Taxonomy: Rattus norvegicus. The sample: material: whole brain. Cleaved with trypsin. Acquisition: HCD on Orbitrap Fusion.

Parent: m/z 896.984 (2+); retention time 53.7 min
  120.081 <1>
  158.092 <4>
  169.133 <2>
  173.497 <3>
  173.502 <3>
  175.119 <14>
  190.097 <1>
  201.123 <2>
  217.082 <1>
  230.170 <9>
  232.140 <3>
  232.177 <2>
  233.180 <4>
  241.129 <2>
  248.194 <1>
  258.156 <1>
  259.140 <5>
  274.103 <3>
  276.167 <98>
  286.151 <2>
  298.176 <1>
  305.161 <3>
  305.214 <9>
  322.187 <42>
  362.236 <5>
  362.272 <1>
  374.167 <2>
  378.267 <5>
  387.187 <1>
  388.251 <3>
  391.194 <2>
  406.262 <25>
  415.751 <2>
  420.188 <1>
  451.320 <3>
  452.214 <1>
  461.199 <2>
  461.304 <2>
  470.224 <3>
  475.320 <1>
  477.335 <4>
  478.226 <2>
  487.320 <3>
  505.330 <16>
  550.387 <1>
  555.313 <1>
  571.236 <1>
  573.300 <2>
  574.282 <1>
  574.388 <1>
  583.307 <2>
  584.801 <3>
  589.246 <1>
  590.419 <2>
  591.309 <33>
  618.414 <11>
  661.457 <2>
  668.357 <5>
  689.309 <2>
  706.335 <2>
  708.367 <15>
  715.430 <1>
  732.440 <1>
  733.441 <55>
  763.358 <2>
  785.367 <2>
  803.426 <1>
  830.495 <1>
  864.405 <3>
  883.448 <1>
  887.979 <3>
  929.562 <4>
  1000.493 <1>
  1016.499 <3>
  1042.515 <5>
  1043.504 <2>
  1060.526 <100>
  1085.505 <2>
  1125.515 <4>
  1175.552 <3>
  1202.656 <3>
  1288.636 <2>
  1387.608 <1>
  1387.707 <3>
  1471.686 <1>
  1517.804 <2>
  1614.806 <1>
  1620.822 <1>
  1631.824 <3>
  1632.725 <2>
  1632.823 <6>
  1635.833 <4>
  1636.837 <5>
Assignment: (+304.21)-TVLDPVTGDLSDTR
Confidence: very strong, 99%
Theoretical neutral mass: 1791.9539 Da; Bond coverage: 13 of 13; Precursor neutral mass: 1791.953 Da
Peak labels: 175.12 = y1, 276.17 = y2, 391.19 = y3, 478.23 = y4, 591.31 = y5, 706.34 = y6, 763.36 = y7, 864.41 = y8, 1060.53 = y10, 1175.55 = y11, 1288.64 = y12, 1387.71 = y13, 406.26 = b1, 505.33 = b2, 618.41 = b3, 733.44 = b4, 830.50 = b5, 929.56 = b6, 1202.66 = b9, 1517.80 = b12, 158.09 = y1-NH3, 258.16 = y2-H2O, 259.14 = y2-NH3, 374.17 = y3-NH3, 461.20 = y4-NH3, 573.30 = y5-H2O, 574.28 = y5-NH3, 689.31 = y6-NH3, 1042.52 = y10-H2O, 1043.50 = y10-NH3, 487.32 = b2-H2O, 715.43 = b4-H2O, 378.27 = a1, 477.34 = a2, 590.42 = a3, 887.98 = precursor-H2O 2+, 201.12 = internal VT, 217.08 = internal DT, 274.10 = internal TGD, 298.18 = internal PVT, 387.19 = internal TGDL, 470.22 = internal PVTGD, 583.31 = internal PVTGDL, 305.21 = intact tag
Probable second peptide in the scan: (+304.21)-TFDTNSDGTIDFR (2+), giving 322.19 = y2, 668.36 = b3, 708.37 = y6, 883.45 = b5, 1085.51 = b7, 1125.52 = y10, 1387.61 = y12, 1471.69 = b11